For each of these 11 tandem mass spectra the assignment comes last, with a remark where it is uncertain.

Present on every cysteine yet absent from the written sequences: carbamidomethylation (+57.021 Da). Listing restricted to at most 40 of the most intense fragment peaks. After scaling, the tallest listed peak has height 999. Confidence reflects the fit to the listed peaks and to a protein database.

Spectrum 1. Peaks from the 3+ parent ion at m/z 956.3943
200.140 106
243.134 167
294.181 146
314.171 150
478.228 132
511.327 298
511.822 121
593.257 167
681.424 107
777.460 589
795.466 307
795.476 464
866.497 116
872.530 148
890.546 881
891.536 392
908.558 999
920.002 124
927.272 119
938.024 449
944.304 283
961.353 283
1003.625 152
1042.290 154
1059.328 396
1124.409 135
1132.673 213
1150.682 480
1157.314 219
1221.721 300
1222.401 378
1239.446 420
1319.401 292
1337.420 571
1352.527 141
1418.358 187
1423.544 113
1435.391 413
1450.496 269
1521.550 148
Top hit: QVKPLAASLLEALDYDS(ph)S(ph)DDS(ph)DFK (95%)
Precursor mass error: -1.0 ppm
Residues whose order the peaks leave open: Q1-S8, L13-D14, Y15-D22, F23-K24
Fragment matches:
- y2+, 294.18
- y10+, 1418.36
- b8+, 795.48
- b9+, 908.56
- b10++, 511.33
- b11+, 1150.68
- b12+, 1221.72
- y4-H3PO4+, 478.23
- y5-H3PO4+, 593.26
- y8-H3PO4+, 1042.29
- y9-H3PO4+, 1157.31
- y11-H3PO4+, 1435.39
- b8-H2O+, 777.46
- b9-H2O+, 890.55
- b9-NH3+, 891.54
- b10-H2O+, 1003.63
- b11-H2O+, 1132.67
- b23-NH3++, 1352.53
- a2+, 200.14
- int. LE, 243.13
- int. LEA, 314.17

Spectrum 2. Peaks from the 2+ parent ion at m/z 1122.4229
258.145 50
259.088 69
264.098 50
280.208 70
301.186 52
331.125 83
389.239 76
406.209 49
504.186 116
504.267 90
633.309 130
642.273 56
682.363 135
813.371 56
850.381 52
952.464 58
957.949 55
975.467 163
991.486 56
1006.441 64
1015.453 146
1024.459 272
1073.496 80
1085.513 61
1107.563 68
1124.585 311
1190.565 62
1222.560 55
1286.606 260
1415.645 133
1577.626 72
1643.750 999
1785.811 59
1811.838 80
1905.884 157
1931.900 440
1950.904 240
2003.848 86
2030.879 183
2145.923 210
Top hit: GSDALS(ph)ETS(ph)SVS(ph)HIEDLEK (20%); GSDALS(ph)ETSS(ph)VS(ph)HIEDLEK (15%); GSDALS(ph)ET(ph)SSVS(ph)HIEDLEK (15%); GSDALSETS(ph)S(ph)VS(ph)HIEDLEK (10%)
Fragment matches (first sequence):
- y3+, 389.24
- y4+, 504.27
- y5+, 633.31
- b4+, 331.13
- y2-H2O+, 258.15
- y8-H3PO4+, 952.46
- b7-H3PO4+, 642.27

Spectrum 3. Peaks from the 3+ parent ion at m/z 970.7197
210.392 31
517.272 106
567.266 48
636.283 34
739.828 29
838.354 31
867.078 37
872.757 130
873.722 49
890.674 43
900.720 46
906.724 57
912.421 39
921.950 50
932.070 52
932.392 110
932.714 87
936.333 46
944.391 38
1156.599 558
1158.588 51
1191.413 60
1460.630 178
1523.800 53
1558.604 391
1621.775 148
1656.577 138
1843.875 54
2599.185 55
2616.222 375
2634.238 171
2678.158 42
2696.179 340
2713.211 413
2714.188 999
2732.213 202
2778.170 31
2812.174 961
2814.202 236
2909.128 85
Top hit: AHSRDS(ph)SDS(ph)ADGRAT(ph)PSENLVPSSAR (30%); AHSRDSS(ph)DS(ph)ADGRAT(ph)PSENLVPSSAR (25%)
Fragment matches (first sequence):
- y5+, 517.27
- y11+, 1156.60
- y15+, 1621.78
- b5+, 567.27
- b8+, 936.33
- y15-H3PO4+, 1523.80
- b6-H3PO4+, 636.28
- b8-H3PO4+, 838.35
- b11-H3PO4+, 1191.41
- b15-H3PO4+, 1656.58

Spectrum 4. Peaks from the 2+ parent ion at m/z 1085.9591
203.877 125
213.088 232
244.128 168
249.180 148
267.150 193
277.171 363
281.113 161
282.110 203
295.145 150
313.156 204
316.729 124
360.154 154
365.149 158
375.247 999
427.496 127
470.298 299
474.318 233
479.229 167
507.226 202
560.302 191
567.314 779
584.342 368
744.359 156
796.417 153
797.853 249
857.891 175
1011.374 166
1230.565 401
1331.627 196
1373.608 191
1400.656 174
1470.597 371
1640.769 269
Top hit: KDILNPDSSMETS(ph)PDFFF picked at isotope +1 (90%)
Residues whose order the peaks leave open: K1-D2, P6-D7, S8-E11, S13-F16
Fragment matches:
- y2+, 313.16
- b2+, 244.13
- b4+, 470.30
- b5+, 584.34
- b7+, 796.42
- b11+, 1230.57
- b12+, 1331.63
- y2-H2O+, 295.15
- b5-NH3+, 567.31
- b13-H3PO4+, 1400.66
- int. PDF, 360.15
- int. PDFF, 507.23

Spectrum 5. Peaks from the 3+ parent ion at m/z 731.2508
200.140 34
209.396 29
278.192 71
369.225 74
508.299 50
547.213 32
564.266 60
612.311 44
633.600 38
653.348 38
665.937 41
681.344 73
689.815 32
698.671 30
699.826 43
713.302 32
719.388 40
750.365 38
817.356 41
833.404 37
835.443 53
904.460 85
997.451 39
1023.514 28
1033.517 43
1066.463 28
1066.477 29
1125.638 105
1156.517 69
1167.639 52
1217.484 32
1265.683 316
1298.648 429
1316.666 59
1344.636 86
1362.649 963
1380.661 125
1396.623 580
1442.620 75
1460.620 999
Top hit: not identified

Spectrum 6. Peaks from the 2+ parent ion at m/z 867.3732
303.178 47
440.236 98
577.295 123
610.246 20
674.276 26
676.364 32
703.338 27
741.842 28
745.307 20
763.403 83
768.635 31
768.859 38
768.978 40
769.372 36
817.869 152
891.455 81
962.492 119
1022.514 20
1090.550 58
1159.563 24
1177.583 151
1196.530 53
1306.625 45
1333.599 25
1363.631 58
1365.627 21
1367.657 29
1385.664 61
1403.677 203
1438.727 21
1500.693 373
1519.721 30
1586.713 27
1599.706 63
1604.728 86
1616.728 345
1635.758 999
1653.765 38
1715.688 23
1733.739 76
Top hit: YS(ph)PESQAQSVHHQR (99%)
Precursor mass error: -0.0 ppm
Residues whose order the peaks leave open: Y1-S2, Q13-R14
Fragment matches:
- y2+, 303.18
- y3+, 440.24
- y4+, 577.30
- y5+, 676.36
- y6+, 763.40
- y7+, 891.46
- y8+, 962.49
- y9+, 1090.55
- y10+, 1177.58
- y11+, 1306.63
- y12+, 1403.68
- y10-H2O+, 1159.56
- y12-H2O+, 1385.66
- b6-H3PO4+, 674.28
- b11-H3PO4+, 1196.53
- b12-H3PO4+, 1333.60
- p+, 1733.74

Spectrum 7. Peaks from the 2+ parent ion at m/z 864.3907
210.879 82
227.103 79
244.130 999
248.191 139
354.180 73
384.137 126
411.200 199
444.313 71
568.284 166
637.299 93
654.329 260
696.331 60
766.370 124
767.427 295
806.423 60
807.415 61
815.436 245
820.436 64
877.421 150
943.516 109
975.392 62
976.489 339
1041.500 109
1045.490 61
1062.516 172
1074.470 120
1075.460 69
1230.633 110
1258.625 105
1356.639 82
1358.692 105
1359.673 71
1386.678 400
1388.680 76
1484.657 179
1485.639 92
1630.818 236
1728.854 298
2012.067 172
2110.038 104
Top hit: SS(ph)PSARPPDVPGQQPQ (50%); SSPS(ph)ARPPDVPGQQPQ (25%); S(ph)SPSARPPDVPGQQPQ (20%)
Fragment matches (first sequence):
- y2+, 244.13
- y6+, 654.33
- y10+, 1062.52
- b9+, 975.39
- b10+, 1074.47
- b14+, 1484.66
- y2-NH3+, 227.10
- y3-H2O+, 354.18
- y6-NH3+, 637.30
- y10-NH3+, 1045.49
- y13-H2O+, 1358.69
- y13-NH3+, 1359.67
- b6-H3PO4+, 568.28
- b9-H3PO4+, 877.42
- b10-H3PO4+, 976.49
- b13-H3PO4+, 1258.63
- b14-H3PO4+, 1386.68
- int. PGQQ, 411.20

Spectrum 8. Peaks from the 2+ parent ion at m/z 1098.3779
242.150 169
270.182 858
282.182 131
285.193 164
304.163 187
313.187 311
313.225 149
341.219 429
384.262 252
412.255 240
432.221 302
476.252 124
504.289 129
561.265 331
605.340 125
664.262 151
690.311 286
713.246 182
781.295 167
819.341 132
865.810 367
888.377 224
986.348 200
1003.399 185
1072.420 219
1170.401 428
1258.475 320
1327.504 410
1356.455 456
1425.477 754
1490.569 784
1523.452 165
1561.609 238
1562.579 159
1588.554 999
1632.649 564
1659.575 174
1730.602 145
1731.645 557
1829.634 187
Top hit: GLVAAYS(ph)GES(ph)DS(ph)EEEQER (98%)
Precursor mass error: +1.4 ppm
Residues whose order the peaks leave open: G1-V3, Y6-D11, S12-E13, E17-R18
Fragment matches:
- y2+, 304.16
- y3+, 432.22
- y4+, 561.27
- y5+, 690.31
- y7+, 986.35
- b3+, 270.18
- b4+, 341.22
- b5+, 412.26
- y7-H3PO4+, 888.38
- y8-H3PO4+, 1003.40
- y9-H3PO4+, 1170.40
- y11-H3PO4+, 1356.46
- y12-H3PO4+, 1523.45
- a4+, 313.23
- a5+, 384.26
- int. VAA, 242.15

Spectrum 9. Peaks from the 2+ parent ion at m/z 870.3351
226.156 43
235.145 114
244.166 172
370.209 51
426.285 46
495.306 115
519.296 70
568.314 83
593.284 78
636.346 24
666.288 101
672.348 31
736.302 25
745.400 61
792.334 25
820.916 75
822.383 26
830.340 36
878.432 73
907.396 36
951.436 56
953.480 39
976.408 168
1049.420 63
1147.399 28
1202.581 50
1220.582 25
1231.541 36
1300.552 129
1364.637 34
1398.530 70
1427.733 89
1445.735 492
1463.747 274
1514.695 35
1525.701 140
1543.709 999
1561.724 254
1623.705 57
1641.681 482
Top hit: GIVRS(ph)PCGS(ph)PTGS(ph)PK (98%)
Precursor mass error: +0.3 ppm
Residues whose order the peaks leave open: G1-R4, P6-G8, P10-S13, P14-K15
Fragment matches:
- y2+, 244.17
- y6+, 666.29
- y10+, 1147.40
- b4+, 426.29
- b5+, 593.28
- b8+, 907.40
- y2-H2O+, 226.16
- y4-H3PO4+, 370.21
- y6-H3PO4+, 568.31
- y8-H3PO4+, 792.33
- y10-H3PO4+, 1049.42
- y13-H3PO4++, 736.30
- b5-H3PO4+, 495.31
- b9-H3PO4+, 976.41
- b12-H3PO4+, 1231.54
- b13-H3PO4+, 1398.53

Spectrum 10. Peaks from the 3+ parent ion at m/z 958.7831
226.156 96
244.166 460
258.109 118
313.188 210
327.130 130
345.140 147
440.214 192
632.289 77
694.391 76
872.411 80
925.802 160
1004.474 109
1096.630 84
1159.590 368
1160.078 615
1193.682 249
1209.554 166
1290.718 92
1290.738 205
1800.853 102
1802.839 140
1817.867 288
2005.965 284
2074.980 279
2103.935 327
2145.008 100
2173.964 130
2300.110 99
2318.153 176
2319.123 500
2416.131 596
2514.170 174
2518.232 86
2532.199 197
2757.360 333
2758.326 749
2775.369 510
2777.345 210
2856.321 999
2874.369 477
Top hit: QESIPSKPSQDRPPSSS(ph)LEECPIPK picked at isotope +1 (25%); QESIPSKPSQDRPPSS(ph)SLEECPIPK picked at isotope +1 (25%); QESIPSKPSQDRPPS(ph)SSLEECPIPK picked at isotope +1 (20%); QESIPSKPS(ph)QDRPPSSSLEECPIPK picked at isotope +1 (20%)
Fragment matches (first sequence):
- y2+, 244.17
- y7+, 872.41
- y18+, 2103.94
- y21+, 2416.13
- b2+, 258.11
- b3+, 345.14
- y2-H2O+, 226.16
- y18-H3PO4+, 2005.97
- y21-H3PO4+, 2318.15
- y21-H3PO4++, 1159.59
- y23-H3PO4+, 2518.23
- b3-H2O+, 327.13
- b4-H2O+, 440.21
- b23-H3PO4+, 2532.20
- p-H3PO4+++, 925.80
- int. PSK, 313.19

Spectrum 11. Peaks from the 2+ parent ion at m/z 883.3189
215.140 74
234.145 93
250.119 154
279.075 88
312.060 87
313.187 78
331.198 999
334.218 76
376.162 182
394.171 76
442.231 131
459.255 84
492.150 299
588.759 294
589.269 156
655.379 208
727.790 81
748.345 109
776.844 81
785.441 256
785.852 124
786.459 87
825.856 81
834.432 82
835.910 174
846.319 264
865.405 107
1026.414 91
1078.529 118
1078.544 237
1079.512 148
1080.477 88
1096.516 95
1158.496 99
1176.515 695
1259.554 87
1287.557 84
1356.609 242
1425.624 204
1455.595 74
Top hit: GSS(ph)PT(ph)PPCS(ph)PVQPSK (80%); GS(ph)SPT(ph)PPCS(ph)PVQPSK (15%)
Fragment matches (first sequence):
- y2+, 234.15
- y3+, 331.20
- y4+, 459.26
- y6+, 655.38
- y10+, 1176.52
- y10++, 588.76
- y12++, 727.79
- b3+, 312.06
- y3-H2O+, 313.19
- y4-NH3+, 442.23
- y10-H3PO4+, 1078.53
- y10-H2O+, 1158.50
- y11-H3PO4+, 1259.55
- y12-H3PO4+, 1356.61
- b5-H3PO4+, 492.15
- int. PT(ph), 279.08

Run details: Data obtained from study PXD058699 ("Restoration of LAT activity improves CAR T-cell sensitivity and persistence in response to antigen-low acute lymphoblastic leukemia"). Sample species: Homo sapiens. Digestion was done with trypsin. Instrument for these spectra: Q Exactive HF-X. Charge deconvolution was applied to those fragments whose charge was readable.